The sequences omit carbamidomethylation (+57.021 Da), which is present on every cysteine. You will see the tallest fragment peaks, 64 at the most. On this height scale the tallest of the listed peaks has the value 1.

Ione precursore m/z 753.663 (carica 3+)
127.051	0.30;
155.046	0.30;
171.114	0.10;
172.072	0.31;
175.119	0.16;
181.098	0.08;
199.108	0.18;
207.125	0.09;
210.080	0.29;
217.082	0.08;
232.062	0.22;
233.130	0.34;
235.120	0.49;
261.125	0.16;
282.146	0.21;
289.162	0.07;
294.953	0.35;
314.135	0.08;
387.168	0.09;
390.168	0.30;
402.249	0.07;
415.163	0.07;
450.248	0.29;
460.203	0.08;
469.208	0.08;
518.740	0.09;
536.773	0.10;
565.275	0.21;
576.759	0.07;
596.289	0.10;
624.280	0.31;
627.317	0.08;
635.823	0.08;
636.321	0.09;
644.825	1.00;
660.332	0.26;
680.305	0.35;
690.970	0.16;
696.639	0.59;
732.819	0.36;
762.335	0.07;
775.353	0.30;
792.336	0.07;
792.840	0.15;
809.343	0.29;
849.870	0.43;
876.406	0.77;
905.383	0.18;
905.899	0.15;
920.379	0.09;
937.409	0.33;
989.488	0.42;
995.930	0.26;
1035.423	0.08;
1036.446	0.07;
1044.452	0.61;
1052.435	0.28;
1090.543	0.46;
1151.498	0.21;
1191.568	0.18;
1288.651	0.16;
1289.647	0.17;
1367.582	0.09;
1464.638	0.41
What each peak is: 175.119 y1 +R, 450.248 y3 +QF, 565.275 y4 +D, 680.305 y5 +D, 809.343 y6 +E, 937.409 y7 +Q, 469.208 y7++, 1052.435 y8 +D, 1151.498 y9 +V, 1367.582 y11 +SE, 1464.638 y12 +P, 732.819 y12++, 849.870 y14++ +PH, 995.930 y16++ +YE, 1044.452 y17++ +P, 696.639 y17+++, 172.072 b2 +GN, 920.379 y7-NH3, 460.203 y7-H2O++, 792.336 y13-H2O++, 792.840 y13-NH3++, 905.383 y15-H2O++, 155.046 b2-NH3, 415.163 b4-NH3, 314.135 int(PSE), 390.168 int(PYE), 624.280 int(PYEPH)
Best hit: GNPYEPHPSEVDQEDDQFR - 0.99
Molecular formula: C96H135N27O37
Intensity explained: 46%
Source protein: Calpain-8 (CAPN8, A6NHC0)
Taxon: Homo sapiens
Precursor neutral mass: 2257.967 Da
Order taken from the database: G1-N2, Y4-E5, P6-H7, S9-E10, Q17-F18

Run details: organism=Homo sapiens. The experiment used HCD for fragmentation.